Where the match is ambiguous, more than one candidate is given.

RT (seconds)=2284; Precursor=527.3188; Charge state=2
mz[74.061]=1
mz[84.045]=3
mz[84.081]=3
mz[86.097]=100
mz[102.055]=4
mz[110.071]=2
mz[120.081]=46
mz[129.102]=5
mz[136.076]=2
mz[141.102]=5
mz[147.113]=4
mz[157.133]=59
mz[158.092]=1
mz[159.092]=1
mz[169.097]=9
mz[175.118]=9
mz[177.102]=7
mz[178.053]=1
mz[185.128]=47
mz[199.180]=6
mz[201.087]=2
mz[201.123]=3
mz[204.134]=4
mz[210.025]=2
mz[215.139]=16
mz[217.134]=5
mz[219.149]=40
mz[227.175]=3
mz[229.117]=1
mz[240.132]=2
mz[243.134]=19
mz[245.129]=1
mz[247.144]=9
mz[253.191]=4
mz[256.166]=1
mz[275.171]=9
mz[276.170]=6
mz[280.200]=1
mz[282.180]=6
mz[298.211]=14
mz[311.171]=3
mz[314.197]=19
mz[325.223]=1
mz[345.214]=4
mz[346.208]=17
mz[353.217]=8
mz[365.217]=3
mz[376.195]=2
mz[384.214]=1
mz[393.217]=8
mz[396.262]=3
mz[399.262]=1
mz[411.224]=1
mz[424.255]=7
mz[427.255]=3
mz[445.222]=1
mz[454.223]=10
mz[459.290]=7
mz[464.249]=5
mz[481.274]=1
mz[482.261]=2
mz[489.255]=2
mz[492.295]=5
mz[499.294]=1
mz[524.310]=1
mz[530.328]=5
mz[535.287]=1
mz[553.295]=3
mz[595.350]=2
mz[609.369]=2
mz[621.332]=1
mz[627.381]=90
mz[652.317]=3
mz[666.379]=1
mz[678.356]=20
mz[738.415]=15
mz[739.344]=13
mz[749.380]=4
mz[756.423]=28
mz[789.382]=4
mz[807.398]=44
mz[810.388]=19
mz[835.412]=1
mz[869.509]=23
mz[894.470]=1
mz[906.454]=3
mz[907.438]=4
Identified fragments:
147.113,y1 +K
204.134,y2 +G
275.171,y3 +A
346.208,y4 +A
459.290,y5 +L
530.328,y6 +A
627.381,y7 +P
314.197,y7++
756.423,y8 +E
869.509,y9 +I
185.128,b2 +AL
298.211,b3 +I
427.255,b4 +E
524.310,b5 +P
595.350,b6 +A
129.102,y1-H2O
738.415,y8-H2O
280.200,b3-H2O
157.133,a2
399.262,a4
141.102,internal-PA-CO
169.097,internal-PA
199.180,internal-LI-CO
215.139,internal-IE-CO
227.175,internal-LI
243.134,internal-IE
256.166,internal-ALA
282.180,internal-PAL
353.217,internal-PALA
411.224,internal-IEPA
424.255,internal-PALAA
481.274,internal-PALAAG
84.045,E-H2O immonium
84.081,K-NH3 immonium
86.097,L/I immonium
102.055,E immonium
ID: ALIEPALAAGK - 0.99
Formula: C48H84N12O14; Monoisotopic mass: 1052.6230 Da; Precursor mass error: +0.0 ppm; Bonds covered: 9 of 10; From protein: Oxidoreductase (RAM_47140, A0A9R0UGC0); Organism: Amycolatopsis mediterranei; Measured neutral mass: 1052.623 Da
Further peaks fit a co-eluting peptide: FVEGEVAFR [z=2] - y1 175.118, b2 247.144, y4 492.295, y5 621.332, y6 678.356, y7 807.398

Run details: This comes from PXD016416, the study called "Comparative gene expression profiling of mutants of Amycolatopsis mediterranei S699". Species of origin: Amycolatopsis mediterranei S699. Conditions of this sample: material: cells. Enzymatic digestion was performed using trypsin. Measurements were performed with Q Exactive as the instrument.